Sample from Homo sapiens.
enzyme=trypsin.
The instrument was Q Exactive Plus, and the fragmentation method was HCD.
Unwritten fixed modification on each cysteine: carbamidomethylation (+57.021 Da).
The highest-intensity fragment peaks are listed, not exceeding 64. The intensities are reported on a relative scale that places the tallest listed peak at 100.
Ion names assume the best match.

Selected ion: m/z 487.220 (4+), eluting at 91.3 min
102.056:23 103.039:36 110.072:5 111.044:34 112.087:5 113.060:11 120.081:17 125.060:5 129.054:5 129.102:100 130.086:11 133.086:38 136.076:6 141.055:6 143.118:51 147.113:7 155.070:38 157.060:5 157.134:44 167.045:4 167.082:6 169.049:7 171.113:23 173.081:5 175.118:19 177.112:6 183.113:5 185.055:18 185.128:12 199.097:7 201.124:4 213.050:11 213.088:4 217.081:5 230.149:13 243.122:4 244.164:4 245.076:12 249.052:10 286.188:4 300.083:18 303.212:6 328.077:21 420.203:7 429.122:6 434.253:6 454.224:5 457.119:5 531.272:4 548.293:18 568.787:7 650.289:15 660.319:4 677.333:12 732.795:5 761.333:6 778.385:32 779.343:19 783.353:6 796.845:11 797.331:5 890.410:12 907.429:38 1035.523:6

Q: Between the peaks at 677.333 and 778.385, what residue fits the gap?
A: The distance between the peaks is 101.052, which fits the residue mass of threonine (T), 101.048.

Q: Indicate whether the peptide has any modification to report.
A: Yes. To be listed: phosphorylation on S4.

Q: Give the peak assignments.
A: 147.113 is y1 +K | 303.212 is y2 +R | 434.253 is y3 +M | 548.293 is y4 +N | 677.333 is y5 +E | 778.385 is y6 +T | 907.429 is y7 +E | 454.224 is y7(2+) | 1035.523 is y8 +K | 568.787 is y9(2+) +T | 171.113 is b2 +VA | 129.102 is y1-18 | 130.086 is y1-17 | 286.188 is y2-17 | 531.272 is y4-17 | 660.319 is y5-17 | 890.410 is y7-17 | 143.118 is a2 | 102.056 is E immonium | 112.087 is R-17 immonium

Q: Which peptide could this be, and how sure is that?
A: VALS[Phospho]DDETKETENMRK
ID confidence: 98%

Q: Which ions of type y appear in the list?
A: y1, y2, y3, y4, y5, y6, y7, y8 and y9.

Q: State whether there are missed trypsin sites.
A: 2 missed, following K9 and R15.

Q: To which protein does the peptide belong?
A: DNA polymerase delta subunit 3 (POLD3, Q15054), residues 304 to 319.

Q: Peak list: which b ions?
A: b2.